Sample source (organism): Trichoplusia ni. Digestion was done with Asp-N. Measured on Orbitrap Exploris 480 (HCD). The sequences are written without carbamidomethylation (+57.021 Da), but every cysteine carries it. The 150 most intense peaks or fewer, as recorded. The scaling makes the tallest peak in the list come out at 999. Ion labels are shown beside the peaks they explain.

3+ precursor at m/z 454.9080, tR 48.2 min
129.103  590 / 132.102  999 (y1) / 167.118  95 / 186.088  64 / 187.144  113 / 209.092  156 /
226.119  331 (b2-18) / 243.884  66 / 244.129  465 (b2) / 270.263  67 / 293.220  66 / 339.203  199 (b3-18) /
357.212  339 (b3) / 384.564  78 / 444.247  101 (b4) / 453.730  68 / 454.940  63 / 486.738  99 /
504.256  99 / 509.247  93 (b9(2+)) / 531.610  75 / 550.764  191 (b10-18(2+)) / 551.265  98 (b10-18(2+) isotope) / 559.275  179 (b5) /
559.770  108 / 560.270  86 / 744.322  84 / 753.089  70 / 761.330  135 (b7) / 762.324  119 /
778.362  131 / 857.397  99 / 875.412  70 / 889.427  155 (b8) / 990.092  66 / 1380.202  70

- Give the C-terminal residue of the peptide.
  Leucine or isoleucine, L/I.

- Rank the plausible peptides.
  DKISDSDKQTIL
Probability correct: 0.99
Lower-ranked matches: none found

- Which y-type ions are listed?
  y1.

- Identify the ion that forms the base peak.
  m/z 132.102 is identified as y1, representing the last residue (L), charge 1+.

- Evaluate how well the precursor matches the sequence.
  Using the theoretical m/z of 454.9086, one obtains an error of -1.2 ppm.

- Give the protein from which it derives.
  Heat shock 70 kDa protein cognate 4 (LOC113506423, A0A7E5WY23), residues 562 to 573 (other genes whose proteins hold it: 2).